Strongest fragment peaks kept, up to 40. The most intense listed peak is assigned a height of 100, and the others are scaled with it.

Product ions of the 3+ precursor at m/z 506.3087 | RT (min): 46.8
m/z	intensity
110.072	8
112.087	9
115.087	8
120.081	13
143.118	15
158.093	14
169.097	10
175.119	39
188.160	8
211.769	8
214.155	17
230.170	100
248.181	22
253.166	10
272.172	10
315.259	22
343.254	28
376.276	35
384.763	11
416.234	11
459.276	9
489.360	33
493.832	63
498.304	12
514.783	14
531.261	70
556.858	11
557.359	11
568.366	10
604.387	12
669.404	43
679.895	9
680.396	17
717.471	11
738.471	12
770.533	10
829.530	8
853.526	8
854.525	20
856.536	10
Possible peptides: {"(+229.16)-GEDLRLDLK(+229.16)": "high"}
Chemical formula: C61[13C]8H119N15[15N]2O20
Theoretical neutral mass: 1515.9026 Da
Order taken from the database: G1-E2, L4-R5
Assigned peaks: 112.09: immonium R-NH3, 230.17: whole tag, 376.28: y1, 416.23: b2, 489.36: y2, 493.83: y6++, 498.30: internal-DLRL, 514.78: b7++, 531.26: b3, 604.39: y3, 717.47: y4

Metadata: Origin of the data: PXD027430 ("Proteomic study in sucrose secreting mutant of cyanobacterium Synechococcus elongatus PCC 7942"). organism=Synechococcus elongatus PCC 7942 = FACHB-805. Proteomic analysis of a Synechococcus elongatus PCC 7942 strain engineered for inducible sucrose secretion, to see how sucrose export changes the proteome. Samples were TMT-labelled and pooled, so the single run holds several conditions mixed together. Sample details: strain: PCC 7942. Proteins were proteolysed with trypsin. Mass spectrometer used: Q Exactive HF.